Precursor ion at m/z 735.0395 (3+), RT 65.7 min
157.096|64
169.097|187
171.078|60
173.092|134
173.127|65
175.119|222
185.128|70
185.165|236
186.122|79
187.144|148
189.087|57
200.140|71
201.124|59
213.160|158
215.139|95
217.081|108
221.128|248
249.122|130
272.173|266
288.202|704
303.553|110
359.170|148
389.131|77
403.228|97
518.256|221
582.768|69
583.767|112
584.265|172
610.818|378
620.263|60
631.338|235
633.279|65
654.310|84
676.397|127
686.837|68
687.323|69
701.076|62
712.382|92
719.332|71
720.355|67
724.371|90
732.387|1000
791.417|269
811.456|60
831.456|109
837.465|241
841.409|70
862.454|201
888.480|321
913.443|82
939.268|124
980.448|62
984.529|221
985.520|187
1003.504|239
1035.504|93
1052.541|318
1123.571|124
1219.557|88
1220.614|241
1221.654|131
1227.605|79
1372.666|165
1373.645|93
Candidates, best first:
1. VLIM(ox)HGGLFSEDGVTLDDIR [0.99]
PTMs: oxidation on M4
Share of listed intensity explained: 49%
Bond coverage: 13 of 19
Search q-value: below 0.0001
Protein: Serine/threonine-protein phosphatase (PPP5C, F1N719)
Protein's organism: Bos taurus
Residues whose order the peaks leave open: V1-L2, I3-G7, S10-E11
Fragment annotation: 157.096 = GV internal, 173.127 = VT-CO internal, 175.119 = y1, 185.165 = a2, 187.144 = TL-CO internal, 189.087 = SE-CO internal, 201.124 = VT internal, 213.160 = b2, 215.139 = TL internal, 217.081 = SE internal, 288.202 = y2, 389.131 = SEDG internal, 403.228 = y3, 518.256 = y4, 631.338 = y5, 686.837 = b13++, 724.371 = b7, 732.387 = y6, 831.456 = y7, 837.465 = b8, 888.480 = y8, 984.529 = b9, 1003.504 = y9, 1372.666 = b13

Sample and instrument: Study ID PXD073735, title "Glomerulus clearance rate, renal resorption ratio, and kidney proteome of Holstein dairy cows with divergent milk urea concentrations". Species sampled: Bos taurus. Conditions of this sample: strain: German Holstein; material: kidney cortex and medulla; medium: total mixed ration, 15% crude protein. The digestion used trypsin. Mass spectrometer: Q Exactive HF.